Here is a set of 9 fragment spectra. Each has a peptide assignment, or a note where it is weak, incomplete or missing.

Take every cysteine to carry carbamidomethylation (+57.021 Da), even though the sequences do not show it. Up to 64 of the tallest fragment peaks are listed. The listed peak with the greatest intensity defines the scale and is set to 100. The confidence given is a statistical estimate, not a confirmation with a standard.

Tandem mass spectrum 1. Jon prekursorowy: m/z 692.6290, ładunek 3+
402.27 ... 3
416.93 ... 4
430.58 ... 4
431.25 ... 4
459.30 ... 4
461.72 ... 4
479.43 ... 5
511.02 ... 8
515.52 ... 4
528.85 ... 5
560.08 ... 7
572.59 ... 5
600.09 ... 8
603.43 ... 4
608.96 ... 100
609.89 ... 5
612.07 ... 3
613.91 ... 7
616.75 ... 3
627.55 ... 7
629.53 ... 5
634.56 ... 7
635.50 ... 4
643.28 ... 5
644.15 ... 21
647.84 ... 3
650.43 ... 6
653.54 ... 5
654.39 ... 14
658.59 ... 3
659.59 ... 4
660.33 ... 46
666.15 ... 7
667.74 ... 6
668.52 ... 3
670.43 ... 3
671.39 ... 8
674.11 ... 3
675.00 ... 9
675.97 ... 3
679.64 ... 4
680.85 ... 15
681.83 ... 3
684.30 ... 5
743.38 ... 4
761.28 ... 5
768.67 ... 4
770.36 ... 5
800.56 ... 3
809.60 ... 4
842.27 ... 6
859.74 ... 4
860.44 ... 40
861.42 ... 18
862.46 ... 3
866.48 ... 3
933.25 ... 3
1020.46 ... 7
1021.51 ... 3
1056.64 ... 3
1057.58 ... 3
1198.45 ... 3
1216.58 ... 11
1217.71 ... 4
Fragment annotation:
| m/z | ion |
|---|---|
| 402.27 | y4 |
| 459.30 | y5 |
| 603.43 | y7 |
| 608.96 | y12 2+ |
| 660.33 | parent-H3PO4 3+ |
| 761.28 | b6 |
| 770.36 | y8 |
| 860.44 | b7 |
| 861.42 | b7 iso1 |
| 1020.46 | y10 |
| 1056.64 | b9 |
| 1057.58 | b9 iso1 |
| 1216.58 | y12 |
Peptide matches:
1. EMRDNDVPVSYS[+79.9663]GSGGPTK [likely]
2. EMRDNDVPVSYSGS[+79.9663]GGPTK [unlikely]
Measured neutral mass: 2074.865 Da

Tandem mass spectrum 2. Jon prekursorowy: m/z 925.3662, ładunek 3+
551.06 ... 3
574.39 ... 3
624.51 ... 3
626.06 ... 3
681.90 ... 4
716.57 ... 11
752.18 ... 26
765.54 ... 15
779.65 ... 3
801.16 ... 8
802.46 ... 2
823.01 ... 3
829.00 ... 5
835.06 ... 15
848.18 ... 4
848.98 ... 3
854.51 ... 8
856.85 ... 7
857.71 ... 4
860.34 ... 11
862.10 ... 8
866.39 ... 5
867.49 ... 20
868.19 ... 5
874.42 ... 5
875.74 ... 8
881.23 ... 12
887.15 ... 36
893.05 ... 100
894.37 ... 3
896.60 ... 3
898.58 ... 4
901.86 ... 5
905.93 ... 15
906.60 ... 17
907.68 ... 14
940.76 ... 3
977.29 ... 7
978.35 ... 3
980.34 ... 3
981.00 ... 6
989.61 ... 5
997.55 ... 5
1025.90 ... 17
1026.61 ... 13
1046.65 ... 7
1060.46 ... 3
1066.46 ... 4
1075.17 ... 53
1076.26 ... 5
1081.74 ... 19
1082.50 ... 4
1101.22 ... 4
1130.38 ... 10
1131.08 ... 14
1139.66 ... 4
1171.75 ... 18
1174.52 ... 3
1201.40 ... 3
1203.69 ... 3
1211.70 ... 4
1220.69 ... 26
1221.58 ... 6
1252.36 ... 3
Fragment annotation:
| m/z | ion |
|---|---|
| 716.57 | y11-H3PO4 2+ |
| 752.18 | y12-H3PO4 2+ |
| 765.54 | y11 2+ |
| 801.16 | y12 2+ |
| 866.39 | b8-H3PO4 |
| 867.49 | y20 3+ |
| 874.42 | y6 |
| 893.05 | parent-H3PO4 3+ |
| 901.86 | b16-H3PO4 2+ |
| 905.93 | y14 2+ |
| 997.55 | y16-H3PO4 2+ |
| 1025.90 | y17-H3PO4 2+ |
| 1046.65 | y16 2+ |
| 1075.17 | y17 2+ |
| 1171.75 | y19-H3PO4 2+ |
| 1174.52 | b10 |
| 1220.69 | y19 2+ |
Peptide matches:
1. SSCYQGNS[+79.9663]PIAS[+79.9663]DEEDNWWIKK [confident]
Backbone bonds with an ion: 8 of 21; Measured neutral mass: 2773.077 Da; Order taken from the database: Y4-Q5, N7-S8, P9-I10, S12-D16, N17-K22

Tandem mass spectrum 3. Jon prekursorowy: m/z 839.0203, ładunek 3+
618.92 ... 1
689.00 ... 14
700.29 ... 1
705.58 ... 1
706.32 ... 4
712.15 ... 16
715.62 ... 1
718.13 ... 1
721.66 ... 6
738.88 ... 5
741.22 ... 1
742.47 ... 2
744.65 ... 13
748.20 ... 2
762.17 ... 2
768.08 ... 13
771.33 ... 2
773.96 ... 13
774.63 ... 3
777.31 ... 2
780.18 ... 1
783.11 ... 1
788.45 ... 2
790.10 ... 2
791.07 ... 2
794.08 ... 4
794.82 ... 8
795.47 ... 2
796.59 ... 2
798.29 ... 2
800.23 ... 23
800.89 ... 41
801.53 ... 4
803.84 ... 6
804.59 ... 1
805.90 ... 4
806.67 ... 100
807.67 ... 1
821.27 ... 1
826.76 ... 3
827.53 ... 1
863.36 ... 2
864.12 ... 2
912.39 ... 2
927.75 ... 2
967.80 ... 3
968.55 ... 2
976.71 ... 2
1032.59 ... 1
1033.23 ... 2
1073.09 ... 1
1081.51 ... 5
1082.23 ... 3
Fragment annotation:
| m/z | ion |
|---|---|
| 689.00 | y18 3+ or y19-H3PO4 3+ |
| 712.15 | y7-H3PO4 |
| 744.65 | y20-H3PO4 3+ |
| 791.07 | y14 2+ |
| 800.23 | y21-H2O 3+ |
| 806.67 | parent-H3PO4 3+ |
| 912.39 | y16 2+ |
| 1081.51 | y19 2+ |
Peptide matches:
1. VSS[+79.9663]PLQNEGANHNNYGARPS[+79.9663]SR [unlikely]
2. VSS[+79.9663]PLQNEGANHNNYGARPSS[+79.9663]R [unlikely]
3. VS[+79.9663]SPLQNEGANHNNYGARPS[+79.9663]SR [unlikely]
4. VS[+79.9663]SPLQNEGANHNNYGARPSS[+79.9663]R [unlikely]
Measured neutral mass: 2514.039 Da

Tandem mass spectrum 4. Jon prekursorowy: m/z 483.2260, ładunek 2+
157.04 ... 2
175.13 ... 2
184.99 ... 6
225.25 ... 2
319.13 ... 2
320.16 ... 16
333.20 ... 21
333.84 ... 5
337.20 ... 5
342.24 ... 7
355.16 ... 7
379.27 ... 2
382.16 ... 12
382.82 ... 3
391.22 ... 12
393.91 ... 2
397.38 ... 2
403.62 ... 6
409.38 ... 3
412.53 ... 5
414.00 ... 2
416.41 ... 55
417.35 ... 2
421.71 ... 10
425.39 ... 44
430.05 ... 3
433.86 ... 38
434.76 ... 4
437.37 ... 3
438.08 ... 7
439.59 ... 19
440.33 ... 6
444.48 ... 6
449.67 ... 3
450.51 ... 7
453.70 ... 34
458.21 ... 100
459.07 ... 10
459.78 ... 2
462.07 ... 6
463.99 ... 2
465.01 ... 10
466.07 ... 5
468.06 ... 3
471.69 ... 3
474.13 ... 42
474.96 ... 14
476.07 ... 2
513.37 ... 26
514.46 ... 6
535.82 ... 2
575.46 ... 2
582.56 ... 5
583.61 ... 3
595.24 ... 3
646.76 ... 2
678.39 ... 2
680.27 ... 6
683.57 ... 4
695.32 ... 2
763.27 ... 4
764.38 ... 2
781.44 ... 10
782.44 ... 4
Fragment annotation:
| m/z | ion |
|---|---|
| 175.13 | y1 |
| 184.99 | b2 |
| 355.16 | b4-H3PO4 |
| 391.22 | y6 2+ or y7-H3PO4 2+ |
| 416.41 | y3 |
| 417.35 | y3 iso1 |
| 433.86 | parent-H3PO4 2+ |
| 439.59 | y7 2+ |
| 474.13 | parent-H2O 2+ |
| 513.37 | y4 |
| 514.46 | y4 iso1 |
| 678.39 | b6 |
| 680.27 | y5 |
| 683.57 | y6-H3PO4 |
| 781.44 | y6 |
| 782.44 | y6 iso1 |
Peptide matches:
1. SPTS[+79.9663]PQLR [probable]
Backbone bonds with an ion: 7 of 7; Measured neutral mass: 964.437 Da; Order taken from the database: none

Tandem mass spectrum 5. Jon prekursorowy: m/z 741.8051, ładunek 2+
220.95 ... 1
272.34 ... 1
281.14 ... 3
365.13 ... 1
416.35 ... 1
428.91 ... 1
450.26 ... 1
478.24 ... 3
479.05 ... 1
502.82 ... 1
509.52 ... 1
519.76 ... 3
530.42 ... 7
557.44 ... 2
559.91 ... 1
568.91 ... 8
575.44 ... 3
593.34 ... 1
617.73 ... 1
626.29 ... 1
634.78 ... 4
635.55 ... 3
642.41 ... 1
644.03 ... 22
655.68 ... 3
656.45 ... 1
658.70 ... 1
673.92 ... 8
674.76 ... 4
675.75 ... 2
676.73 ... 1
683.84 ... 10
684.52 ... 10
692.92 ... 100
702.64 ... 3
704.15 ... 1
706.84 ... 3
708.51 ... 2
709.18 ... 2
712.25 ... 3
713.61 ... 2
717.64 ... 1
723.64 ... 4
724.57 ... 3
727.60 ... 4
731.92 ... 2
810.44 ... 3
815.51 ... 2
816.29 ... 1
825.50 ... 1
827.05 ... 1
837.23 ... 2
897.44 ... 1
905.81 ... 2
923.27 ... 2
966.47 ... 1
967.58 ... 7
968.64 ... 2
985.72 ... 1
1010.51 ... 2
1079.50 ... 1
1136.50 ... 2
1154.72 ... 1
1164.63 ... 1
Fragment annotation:
| m/z | ion |
|---|---|
| 530.42 | y5 |
| 568.91 | y11-H3PO4 2+ |
| 575.44 | b6-H3PO4 |
| 692.92 | parent-H3PO4 2+ |
| 712.25 | y7-H3PO4 |
| 810.44 | y7 |
| 825.50 | y8-H3PO4 |
| 923.27 | y8 |
| 1079.50 | y10-H3PO4 |
Peptide matches:
1. TFGS[+79.9663]SLS[+79.9663]LNSGPR [likely]
2. TFGS[+79.9663]SLSLNS[+79.9663]GPR [unlikely]
3. TFGSS[+79.9663]LS[+79.9663]LNSGPR [unlikely]
Measured neutral mass: 1481.596 Da

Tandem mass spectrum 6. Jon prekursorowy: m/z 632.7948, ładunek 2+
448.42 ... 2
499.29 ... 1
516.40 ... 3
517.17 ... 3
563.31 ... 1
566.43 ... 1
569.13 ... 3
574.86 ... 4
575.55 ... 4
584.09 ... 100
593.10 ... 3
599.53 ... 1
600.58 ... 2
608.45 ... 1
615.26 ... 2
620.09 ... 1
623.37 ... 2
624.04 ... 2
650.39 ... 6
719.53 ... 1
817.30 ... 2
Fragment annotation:
| m/z | ion |
|---|---|
| 448.42 | b3 |
| 584.09 | parent-H3PO4 2+ |
| 615.26 | b4 |
| 624.04 | parent-H2O 2+ |
| 650.39 | y6 |
Peptide matches:
1. YRKS[+79.9663]PTYGGR [probable]
Backbone bonds with an ion: 2 of 9; Measured neutral mass: 1263.575 Da; Order taken from the database: Y1-K3, P5-R10

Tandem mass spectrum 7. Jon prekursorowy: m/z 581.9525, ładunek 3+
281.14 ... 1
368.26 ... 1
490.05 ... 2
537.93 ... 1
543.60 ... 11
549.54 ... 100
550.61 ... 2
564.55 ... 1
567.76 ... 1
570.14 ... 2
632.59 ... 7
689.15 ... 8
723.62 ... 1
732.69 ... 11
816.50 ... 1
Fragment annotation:
| m/z | ion |
|---|---|
| 549.54 | parent-H3PO4 3+ |
| 632.59 | y10 2+ |
| 689.15 | y11 2+ |
| 732.69 | y12 2+ |
Peptide matches:
1. S[+79.9663]LSIERPTYTNLNR [likely]
2. SLS[+79.9663]IERPTYTNLNR [unlikely]
Protein: Tubulin alpha-2 chain (TUBA2, B9DGT7); Measured neutral mass: 1742.836 Da

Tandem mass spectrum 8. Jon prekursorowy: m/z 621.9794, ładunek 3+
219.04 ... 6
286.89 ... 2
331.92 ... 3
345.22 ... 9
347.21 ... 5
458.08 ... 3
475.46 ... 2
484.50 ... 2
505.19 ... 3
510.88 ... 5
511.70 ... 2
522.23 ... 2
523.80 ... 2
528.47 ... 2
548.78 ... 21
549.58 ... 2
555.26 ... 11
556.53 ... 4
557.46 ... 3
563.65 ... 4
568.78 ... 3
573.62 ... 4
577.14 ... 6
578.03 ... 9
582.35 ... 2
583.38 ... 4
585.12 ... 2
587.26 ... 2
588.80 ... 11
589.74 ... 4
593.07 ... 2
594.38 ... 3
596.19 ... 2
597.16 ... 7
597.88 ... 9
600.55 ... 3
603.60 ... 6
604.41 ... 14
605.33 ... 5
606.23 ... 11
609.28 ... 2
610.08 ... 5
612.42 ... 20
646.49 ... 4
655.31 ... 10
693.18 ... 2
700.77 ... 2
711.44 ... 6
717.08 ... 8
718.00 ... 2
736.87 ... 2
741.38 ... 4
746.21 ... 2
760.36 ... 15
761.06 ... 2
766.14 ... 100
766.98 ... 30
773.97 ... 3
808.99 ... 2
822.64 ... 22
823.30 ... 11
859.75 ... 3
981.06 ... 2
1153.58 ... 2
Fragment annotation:
| m/z | ion |
|---|---|
| 345.22 | y3 |
| 555.26 | y5 |
| 578.03 | b11-H3PO4 2+ |
| 588.80 | y12-H2O 2+ |
| 594.38 | y6-H2O |
| 597.88 | y12 2+ |
| 606.23 | b12-H3PO4 2+ |
| 612.42 | y6 |
| 655.31 | b12 2+ or b13-H3PO4 2+ |
| 760.36 | b14 2+ or b15-H3PO4 2+ |
| 1153.58 | b10 |
Peptide matches:
1. KNYS[+79.9663]PPSIDAVGPIPTK [probable]
Backbone bonds with an ion: 5 of 16; Measured neutral mass: 1862.916 Da; Order taken from the database: K1-P5, P6-A10, P13-I14, P15-K17

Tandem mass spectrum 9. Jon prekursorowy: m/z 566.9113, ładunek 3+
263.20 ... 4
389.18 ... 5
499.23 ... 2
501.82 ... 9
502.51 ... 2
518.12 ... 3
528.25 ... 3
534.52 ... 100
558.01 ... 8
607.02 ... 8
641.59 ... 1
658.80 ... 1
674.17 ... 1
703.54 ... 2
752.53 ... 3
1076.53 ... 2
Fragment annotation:
| m/z | ion |
|---|---|
| 263.20 | y4 2+ |
| 389.18 | b3-H3PO4 |
| 534.52 | parent-H3PO4 3+ |
| 558.01 | y9-H3PO4 2+ or y8 2+ |
| 607.02 | y9 2+ |
| 1076.53 | b8-H3PO4 |
Peptide matches:
1. RYS[+79.9663]PPYYS[+79.9663]PPRR [likely]
2. RYS[+79.9663]PPY[+79.9663]YSPPRR [unlikely]
Measured neutral mass: 1697.712 Da

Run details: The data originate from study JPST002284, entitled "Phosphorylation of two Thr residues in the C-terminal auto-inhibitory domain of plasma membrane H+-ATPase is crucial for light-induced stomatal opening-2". Organism(s): Arabidopsis thaliana. Phosphoproteome analysis of Arabidopsis guard cell protoplasts from wild type and phot1-5 phot2-1 mutant, kept under red light with or without a blue light pulse. The aim is to find which H+-ATPase sites are phosphorylated in response to blue light in a phototropin-dependent way. Protease used: trypsin. Note that the instrument was LTQ Orbitrap. Fragment m/z values are accurate only to about 0.5.